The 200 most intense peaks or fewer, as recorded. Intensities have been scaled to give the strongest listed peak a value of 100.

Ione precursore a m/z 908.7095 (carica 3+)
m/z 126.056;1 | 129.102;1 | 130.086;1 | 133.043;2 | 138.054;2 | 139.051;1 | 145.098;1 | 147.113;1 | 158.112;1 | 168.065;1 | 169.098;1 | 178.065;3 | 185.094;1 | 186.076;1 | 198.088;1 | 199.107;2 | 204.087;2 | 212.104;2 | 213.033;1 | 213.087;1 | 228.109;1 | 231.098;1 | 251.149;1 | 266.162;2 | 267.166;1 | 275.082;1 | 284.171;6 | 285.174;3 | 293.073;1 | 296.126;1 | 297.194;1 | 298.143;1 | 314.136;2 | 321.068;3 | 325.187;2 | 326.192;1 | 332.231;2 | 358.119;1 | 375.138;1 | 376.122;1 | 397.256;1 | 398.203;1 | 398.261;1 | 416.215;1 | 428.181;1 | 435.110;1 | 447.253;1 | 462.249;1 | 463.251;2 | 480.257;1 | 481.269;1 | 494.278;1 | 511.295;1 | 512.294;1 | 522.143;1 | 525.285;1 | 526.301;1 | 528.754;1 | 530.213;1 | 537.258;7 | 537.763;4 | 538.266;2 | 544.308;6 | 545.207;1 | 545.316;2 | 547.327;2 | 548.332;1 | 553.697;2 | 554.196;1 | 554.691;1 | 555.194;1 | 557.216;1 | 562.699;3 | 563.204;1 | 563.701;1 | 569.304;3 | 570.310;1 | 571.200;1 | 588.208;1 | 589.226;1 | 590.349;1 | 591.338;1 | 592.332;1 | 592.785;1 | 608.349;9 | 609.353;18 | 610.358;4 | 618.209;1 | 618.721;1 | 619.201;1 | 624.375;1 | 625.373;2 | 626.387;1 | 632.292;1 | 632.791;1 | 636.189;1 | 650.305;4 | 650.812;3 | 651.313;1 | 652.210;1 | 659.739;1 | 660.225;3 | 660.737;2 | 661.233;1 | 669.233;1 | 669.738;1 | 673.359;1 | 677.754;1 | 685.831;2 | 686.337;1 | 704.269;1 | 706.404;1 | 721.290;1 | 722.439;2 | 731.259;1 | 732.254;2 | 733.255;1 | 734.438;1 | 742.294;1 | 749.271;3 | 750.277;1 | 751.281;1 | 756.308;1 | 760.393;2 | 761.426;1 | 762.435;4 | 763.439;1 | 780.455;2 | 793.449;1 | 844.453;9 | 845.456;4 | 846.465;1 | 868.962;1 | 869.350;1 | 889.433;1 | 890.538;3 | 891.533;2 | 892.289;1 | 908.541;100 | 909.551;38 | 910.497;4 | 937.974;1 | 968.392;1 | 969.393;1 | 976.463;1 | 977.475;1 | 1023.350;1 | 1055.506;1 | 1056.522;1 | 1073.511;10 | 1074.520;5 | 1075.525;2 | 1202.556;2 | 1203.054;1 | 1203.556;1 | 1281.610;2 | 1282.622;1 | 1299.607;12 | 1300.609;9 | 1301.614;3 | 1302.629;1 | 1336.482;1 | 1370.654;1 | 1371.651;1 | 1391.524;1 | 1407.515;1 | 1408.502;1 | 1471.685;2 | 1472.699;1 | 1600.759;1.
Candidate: C[Carbamidomethyl]C[Carbamidomethyl]NSNLC[Carbamidomethyl]NTETAPEPSESEPN[Deamidated]GKK - highly likely, 95%
Mods: carbamidomethylation on C1, carbamidomethylation on C2, carbamidomethylation on C7 and deamidation on N21 | Elemental formula: C106H170N32O46S3 | Precursor mass error: -1.6 ppm | Matched intensity: 29% | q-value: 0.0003 | From protein: Urokinase plasminogen activator surface receptor (LOC127366580, A0A8C4DPT5) | Taxon: Dicentrarchus labrax | Residues the ladder does not order: C7-N8, G22-K23
Peak identities:
129.10	y1-H2O
130.09	y1-NH3
133.04	a1
147.11	y1
293.07	a2
296.13	int EPS-H2O
298.14	int APE
314.14	int EPS
321.07	b2
332.23	y3
398.20	int PN[Deamidated]GK
435.11	b3
447.25	y4
522.14	b4
528.75	y10-NH3^2
530.21	int PSESE
537.26	y10^2
537.76	y10^2 isotope
538.27	y10^2 2nd isotope
544.31	y5
545.32	y5 isotope
592.79	y11-H2O^2
636.19	b5
650.31	y12^2
650.81	y12^2 isotope
651.31	y12^2 2nd isotope
673.36	y6
685.83	y13^2
686.34	y13^2 isotope
731.26	b6-H2O
732.25	b6-NH3
733.26	b6-NH3 isotope
749.27	b6
750.28	b6 isotope
751.28	b6 2nd isotope
760.39	y7
889.43	y8
892.29	b7-NH3
976.46	y9
977.48	y9 isotope
1023.35	b8
1055.51	y10-H2O
1073.51	y10
1074.52	y10 isotope
1075.53	y10 2nd isotope
1202.56	y11
1203.56	y11 isotope
1281.61	y12-H2O
1282.62	y12-H2O isotope
1299.61	y12
1300.61	y12 isotope
1301.61	y12 2nd isotope
1336.48	b11-H2O
1370.65	y13
1371.65	y13 isotope
1407.52	b12-H2O
1408.50	b12-NH3
1471.69	y14
1472.70	y14 isotope
1600.76	y15

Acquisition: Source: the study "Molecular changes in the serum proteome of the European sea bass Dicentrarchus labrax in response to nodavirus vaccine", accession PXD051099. Biological source: Dicentrarchus labrax. The sample: material: blood serum. Proteolysis: trypsin. The instrument was Orbitrap Exploris 480.